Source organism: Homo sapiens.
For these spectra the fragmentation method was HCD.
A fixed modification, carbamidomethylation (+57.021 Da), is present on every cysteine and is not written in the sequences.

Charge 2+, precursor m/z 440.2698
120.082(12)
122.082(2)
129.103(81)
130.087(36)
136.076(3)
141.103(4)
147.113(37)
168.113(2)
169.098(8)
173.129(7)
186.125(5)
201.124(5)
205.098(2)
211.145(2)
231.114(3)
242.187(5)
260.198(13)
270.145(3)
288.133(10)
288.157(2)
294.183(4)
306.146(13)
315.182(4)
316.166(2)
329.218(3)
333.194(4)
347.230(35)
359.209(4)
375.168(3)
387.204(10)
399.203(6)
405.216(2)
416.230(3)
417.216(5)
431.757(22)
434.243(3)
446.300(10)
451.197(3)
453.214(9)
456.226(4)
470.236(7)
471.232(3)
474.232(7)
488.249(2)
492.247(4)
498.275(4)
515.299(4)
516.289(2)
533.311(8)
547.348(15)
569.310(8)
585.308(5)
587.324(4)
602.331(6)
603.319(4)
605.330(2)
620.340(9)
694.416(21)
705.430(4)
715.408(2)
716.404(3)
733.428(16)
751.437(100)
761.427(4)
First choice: KGFTVSLK 99%
Chemical formula: C41H70N10O11 | Monoisotopic mass: 878.5226 Da | Matched intensity: 83% | Organism: Homo sapiens | Observed mass: 878.525 Da
Ion assignments: 120.08 is imm F, 129.10 is y1-H2O, 130.09 is y1-NH3, 147.11 is y1, 168.11 is b2-H2O, 169.10 is b2-NH3, 173.13 is internal TV-CO, 186.13 is b2, 201.12 is internal TV, 205.10 is internal GF, 242.19 is y2-H2O, 260.20 is y2, 270.15 is internal TVS-H2O, 288.13 is internal GFT-H2O, 288.16 is internal TVS, 306.15 is internal GFT, 315.18 is b3-H2O, 316.17 is b3-NH3, 329.22 is y3-H2O, 333.19 is b3, 347.23 is y3, 405.22 is internal GFTV, 416.23 is b4-H2O, 417.22 is b4-NH3, 431.76 is precursor-NH3++, 434.24 is b4, 446.30 is y4, 515.30 is b5-H2O, 516.29 is b5-NH3, 533.31 is b5, 547.35 is y5, 602.33 is b6-H2O, 603.32 is b6-NH3, 620.34 is b6, 694.42 is y6, 705.43 is a7, 716.40 is b7-NH3, 733.43 is b7, 751.44 is y7